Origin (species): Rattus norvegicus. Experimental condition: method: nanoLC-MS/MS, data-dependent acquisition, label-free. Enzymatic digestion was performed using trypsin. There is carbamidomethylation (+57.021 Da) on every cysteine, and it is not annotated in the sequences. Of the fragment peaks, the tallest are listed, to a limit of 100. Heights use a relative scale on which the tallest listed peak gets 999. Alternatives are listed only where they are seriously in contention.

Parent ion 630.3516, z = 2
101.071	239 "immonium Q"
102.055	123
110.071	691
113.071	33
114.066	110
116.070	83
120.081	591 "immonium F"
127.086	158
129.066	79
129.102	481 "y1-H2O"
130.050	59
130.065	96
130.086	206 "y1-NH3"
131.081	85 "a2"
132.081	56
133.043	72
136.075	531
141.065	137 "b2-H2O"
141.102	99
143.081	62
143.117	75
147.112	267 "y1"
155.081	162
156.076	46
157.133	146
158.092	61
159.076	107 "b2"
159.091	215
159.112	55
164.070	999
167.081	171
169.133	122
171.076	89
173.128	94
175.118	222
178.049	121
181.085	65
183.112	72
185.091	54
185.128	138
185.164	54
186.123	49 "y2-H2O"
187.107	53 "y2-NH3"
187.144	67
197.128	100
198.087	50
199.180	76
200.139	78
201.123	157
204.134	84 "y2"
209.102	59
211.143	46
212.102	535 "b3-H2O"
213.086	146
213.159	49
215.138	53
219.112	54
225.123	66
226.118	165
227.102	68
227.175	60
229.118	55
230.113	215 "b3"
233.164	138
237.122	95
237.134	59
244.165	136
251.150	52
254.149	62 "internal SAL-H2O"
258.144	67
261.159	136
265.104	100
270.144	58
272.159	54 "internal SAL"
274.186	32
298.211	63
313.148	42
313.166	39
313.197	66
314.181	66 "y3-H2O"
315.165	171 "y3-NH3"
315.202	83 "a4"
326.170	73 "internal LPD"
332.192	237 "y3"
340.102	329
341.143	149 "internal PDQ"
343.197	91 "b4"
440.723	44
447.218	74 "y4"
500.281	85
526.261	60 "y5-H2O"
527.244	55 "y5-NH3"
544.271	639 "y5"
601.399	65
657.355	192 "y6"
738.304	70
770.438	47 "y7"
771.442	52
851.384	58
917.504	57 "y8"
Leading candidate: ASALFILPDQGK
Estimated confidence: secure, 99%
Mods: none; Calculated mass: 1258.6921 Da; Precursor error: -2.8 ppm; Bond coverage: 10 of 11; Neutral mass: 1258.689 Da; Order not fixed by the main ion series: A1-S2